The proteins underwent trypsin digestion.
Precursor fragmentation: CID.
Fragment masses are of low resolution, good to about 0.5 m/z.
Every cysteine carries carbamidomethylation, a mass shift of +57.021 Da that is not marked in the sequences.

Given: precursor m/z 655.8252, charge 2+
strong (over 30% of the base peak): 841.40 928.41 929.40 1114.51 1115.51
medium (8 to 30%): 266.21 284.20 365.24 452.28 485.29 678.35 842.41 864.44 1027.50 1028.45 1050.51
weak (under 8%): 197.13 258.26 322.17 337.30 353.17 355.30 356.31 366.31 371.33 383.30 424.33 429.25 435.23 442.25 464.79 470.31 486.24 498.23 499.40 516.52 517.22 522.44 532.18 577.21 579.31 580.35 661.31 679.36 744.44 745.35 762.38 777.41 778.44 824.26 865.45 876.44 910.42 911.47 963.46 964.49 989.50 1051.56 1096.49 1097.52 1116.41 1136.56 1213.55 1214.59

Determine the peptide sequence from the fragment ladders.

The precursor m/z of 655.8252 at charge 2+ translates to a neutral mass of 1309.636 Da.

y ions read from the C-terminal end; the starting point is water plus a proton (19.018):
y2 322.17: +303.15 = a gap that fits F + R, or M(+15.99) + R (order open)
y3 435.23: +113.06 = L/I
y5 678.35: +243.12 = a gap that fits D + K/Q, or E + N, or G + W, or R + S (order open)
y6 841.40: +163.05 = Y
y7 928.41: +87.01 = S
y8 1027.50: +99.09 = V
y9 1114.51: +87.01 = S
y10 1213.55: +99.04 = V
Delta (MH+ - last y): 97.09 = P

b series (read from the N-terminus; start 1.007, a proton):
b2 197.13: +196.12 = a gap that fits P + V (order open)
b3 284.20: +87.07 = S
b4 383.30: +99.10 = V
b5 470.31: +87.01 = S
b7 762.38: +292.07 = a gap that fits E + Y (order open)
b8 876.44: +114.06 = N
b9 989.50: +113.06 = L/I
b10 1136.56: +147.06 = a gap consistent with F, or M(+15.99)
Going from the last b ion to the whole peptide (MH+ minus water): 156.07 = R

Between the cleavages of b 762.38 and y 678.35, by the precursor mass: 129.08 = E

The steps fix PVSVSYENL{147.06}R, where a mass stands for residues that they leave open. Mass does not tell L from I, so L stands for either.

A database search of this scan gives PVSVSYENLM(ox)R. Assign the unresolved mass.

M(ox) accounts for the 147.06 gap (calc. 147.035).
Calculated mass 1309.634 Da; observed 1309.636 Da.

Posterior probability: 99%
Fragment annotation: 197.13: b2, 266.21: b3-H2O, 284.20: b3, 322.17: y2, 355.30: a4, 365.24: b4-H2O, 366.31: b4-H2O M+1, 383.30: b4, 435.23: y3, 452.28: b5-H2O, 470.31: b5, 661.31: y5-NH3, 678.35: y5, 679.36: y5 M+1, 744.44: b7-H2O, 762.38: b7, 841.40: y6, 842.41: y6 M+1, 876.44: b8, 910.42: y7-H2O, 928.41: y7, 929.40: y7 M+1, 989.50: b9, 1027.50: y8, 1028.45: y8 M+1, 1096.49: y9-H2O, 1097.52: y9-NH3, 1114.51: y9, 1115.51: y9 M+1, 1136.56: b10, 1213.55: y10, 1214.59: y10 M+1